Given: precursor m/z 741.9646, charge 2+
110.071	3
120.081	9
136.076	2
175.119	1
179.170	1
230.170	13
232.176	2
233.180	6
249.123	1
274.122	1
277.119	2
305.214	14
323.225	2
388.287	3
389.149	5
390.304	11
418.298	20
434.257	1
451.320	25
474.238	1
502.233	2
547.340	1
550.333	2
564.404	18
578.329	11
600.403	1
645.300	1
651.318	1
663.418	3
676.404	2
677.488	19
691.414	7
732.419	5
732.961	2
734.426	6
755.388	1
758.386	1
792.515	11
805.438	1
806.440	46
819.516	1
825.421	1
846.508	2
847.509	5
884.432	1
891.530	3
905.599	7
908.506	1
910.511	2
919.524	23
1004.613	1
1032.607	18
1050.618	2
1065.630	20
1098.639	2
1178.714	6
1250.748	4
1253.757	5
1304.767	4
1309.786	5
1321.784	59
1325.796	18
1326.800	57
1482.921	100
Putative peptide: [TMTpro]-IC[Carbamidomethyl]LDILK[TMTpro] (low) or [TMTpro]-LC[Carbamidomethyl]LDLLK[TMTpro] (low)
I/L variants: identical fragment masses.
Assigned peaks under the best match: 1482.921 prec, 806.440 b4, 451.320 y1, 919.524 b5, 418.298 b1, 1065.630 y6, 677.488 y3, 564.404 y2, 1032.607 b6, 305.214 intact tag, 390.304 a1, 578.329 b2, 792.515 y4, 691.414 b3, 905.599 y5, 389.149 internal-C[Carbamidomethyl]LD, 891.530 a5, 663.418 a3, 502.233 internal-C[Carbamidomethyl]LDI, 732.961 prec-H2O(2+), 550.333 a2, 1004.613 a6

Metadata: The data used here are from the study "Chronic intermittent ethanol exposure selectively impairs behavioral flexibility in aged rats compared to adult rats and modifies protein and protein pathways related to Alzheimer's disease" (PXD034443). The sample analysed here came from Rattus norvegicus. Experimental condition: material: hippocampus; time: young adult (8 weeks old at start); tmt mix: ethanol gavage and water gavage rats; fraction: 17. Digested with trypsin. These spectra were measured on Q Exactive HF.